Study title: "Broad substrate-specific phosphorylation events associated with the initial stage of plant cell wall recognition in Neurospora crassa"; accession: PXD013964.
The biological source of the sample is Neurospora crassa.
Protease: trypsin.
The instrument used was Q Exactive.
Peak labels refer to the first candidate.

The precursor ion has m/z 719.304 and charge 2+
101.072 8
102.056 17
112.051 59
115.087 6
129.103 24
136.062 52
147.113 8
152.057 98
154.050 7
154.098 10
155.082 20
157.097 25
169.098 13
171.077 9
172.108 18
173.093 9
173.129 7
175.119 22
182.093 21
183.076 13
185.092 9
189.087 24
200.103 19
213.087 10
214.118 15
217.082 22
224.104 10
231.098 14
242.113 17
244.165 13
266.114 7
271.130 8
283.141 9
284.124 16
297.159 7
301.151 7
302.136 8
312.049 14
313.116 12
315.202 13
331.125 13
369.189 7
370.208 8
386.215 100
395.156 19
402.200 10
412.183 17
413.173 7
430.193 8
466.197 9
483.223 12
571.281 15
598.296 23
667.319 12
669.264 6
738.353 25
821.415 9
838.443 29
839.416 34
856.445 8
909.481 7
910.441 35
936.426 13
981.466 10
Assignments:
y1+: 175.119
y3+: 386.215
y5+: 598.296
b2+: 217.082
b4+: 331.125
b5+: 430.193
y3-NH3+: 369.189
y6-H3PO4+: 667.319
y7-H3PO4+: 738.353
y9-H3PO4+: 910.441
b4-H2O+: 313.116
b5-H2O+: 412.183
b6-H2O+: 483.223
a2+: 189.087
a5+: 402.200
internal GGV: 214.118
imm. E: 102.056
Candidates:
1. SEGGVATAS(ph)PDPNR: near certain, 98%
Modified residues: phosphorylation on S9
Calculated monoisotopic mass: 1436.5933 Da
Intensity explained: 33%
Protein match: Myb-like domain-containing protein (NCU16541, V5IND8)
Species: Neurospora crassa
Stretches of unproven order: S1-E2, A6-S9, P10-D11, P12-N13